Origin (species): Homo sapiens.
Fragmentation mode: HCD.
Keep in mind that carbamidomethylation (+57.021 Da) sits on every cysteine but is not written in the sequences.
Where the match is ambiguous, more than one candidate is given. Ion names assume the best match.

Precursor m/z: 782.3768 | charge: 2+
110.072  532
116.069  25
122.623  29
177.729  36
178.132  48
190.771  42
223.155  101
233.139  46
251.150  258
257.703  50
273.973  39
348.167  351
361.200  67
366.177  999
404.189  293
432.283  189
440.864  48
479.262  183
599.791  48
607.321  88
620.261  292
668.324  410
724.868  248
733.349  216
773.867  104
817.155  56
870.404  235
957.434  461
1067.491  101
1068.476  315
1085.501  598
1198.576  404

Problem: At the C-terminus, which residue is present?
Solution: D, that is, aspartate.

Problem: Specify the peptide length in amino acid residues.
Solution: It contains 13 residues.

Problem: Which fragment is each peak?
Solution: 404.189 y3, 620.261 y5, 733.349 y6, 870.404 y7, 957.434 y8, 1085.501 y9, 1198.576 y10, 599.791 y10^2, 668.324 y11^2, 724.868 y12^2, 366.177 b3, 479.262 b4, 607.321 b5, 1067.491 y9-H2O, 1068.476 y9-NH3, 348.167 b3-H2O, 773.867 precursor-NH3^2, 223.155 int LH-CO, 251.150 int LH, 110.072 immonium H

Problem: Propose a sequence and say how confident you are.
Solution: DLHIQSHISENRD
Probability correct: 0.99

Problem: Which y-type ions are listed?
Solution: y3, y5, y6, y7, y8, y9, y10, y11 and y12.